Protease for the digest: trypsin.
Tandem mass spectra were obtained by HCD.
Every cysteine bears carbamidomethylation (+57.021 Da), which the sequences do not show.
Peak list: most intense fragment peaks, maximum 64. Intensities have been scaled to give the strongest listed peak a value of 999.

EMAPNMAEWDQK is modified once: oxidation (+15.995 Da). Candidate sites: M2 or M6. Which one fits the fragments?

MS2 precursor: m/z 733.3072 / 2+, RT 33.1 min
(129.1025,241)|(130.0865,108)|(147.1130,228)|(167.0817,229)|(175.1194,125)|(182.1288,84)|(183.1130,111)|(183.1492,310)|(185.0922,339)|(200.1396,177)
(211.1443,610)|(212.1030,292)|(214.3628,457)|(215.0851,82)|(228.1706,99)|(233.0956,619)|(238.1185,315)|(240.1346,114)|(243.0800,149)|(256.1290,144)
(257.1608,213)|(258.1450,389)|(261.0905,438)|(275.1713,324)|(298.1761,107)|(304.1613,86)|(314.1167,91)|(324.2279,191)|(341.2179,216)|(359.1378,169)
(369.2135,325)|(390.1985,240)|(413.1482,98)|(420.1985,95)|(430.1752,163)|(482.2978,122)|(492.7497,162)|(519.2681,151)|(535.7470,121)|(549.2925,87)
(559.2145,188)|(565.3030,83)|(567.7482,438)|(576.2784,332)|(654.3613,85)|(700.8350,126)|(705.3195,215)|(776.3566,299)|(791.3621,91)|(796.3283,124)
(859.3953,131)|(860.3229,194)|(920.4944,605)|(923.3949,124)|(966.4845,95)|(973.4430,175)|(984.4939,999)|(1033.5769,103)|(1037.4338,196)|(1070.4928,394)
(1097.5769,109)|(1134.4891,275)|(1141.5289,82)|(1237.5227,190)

M6 bears the modification, and the peptide is EMAPNM(ox)AEWDQK. Modification at M6 explains b2+ at 261.0905, y9++ at 567.7482 and y9+ at 1134.4891; modification at M2 does not.

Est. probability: 0.99
Annotated peaks: y1-H2O+ = 129.1025 | y1-NH3+ = 130.0865 | y1+ = 147.1130 | a2+ = 233.0956 | b2-H2O+ = 243.0800 | y2-H2O+ = 257.1608 | y2-NH3+ = 258.1450 | b2+ = 261.0905 | y2+ = 275.1713 | b3-H2O+ = 314.1167 | internal-PNM(ox) = 359.1378 | y3+ = 390.1985 | internal-WDQ = 430.1752 | y9-CH4SO++ = 535.7470 | internal-EWDQ = 559.2145 | y9++ = 567.7482 | y4+ = 576.2784 | y5+ = 705.3195 | y6+ = 776.3566 | y7-CH4SO+ = 859.3953 | y7+ = 923.3949 | y8-CH4SO+ = 973.4430 | y8+ = 1037.4338 | y9-CH4SO+ = 1070.4928 | y9+ = 1134.4891 | y10-CH4SO+ = 1141.5289
Likely co-fragmented peptide: ASPLLPANHVTM(ox)AK [z=2] - b3+ = 256.1290 | b4+ = 369.2135 | b5+ = 482.2978 | y5+ = 565.3030 | y9+ = 984.4939 | y10+ = 1097.5769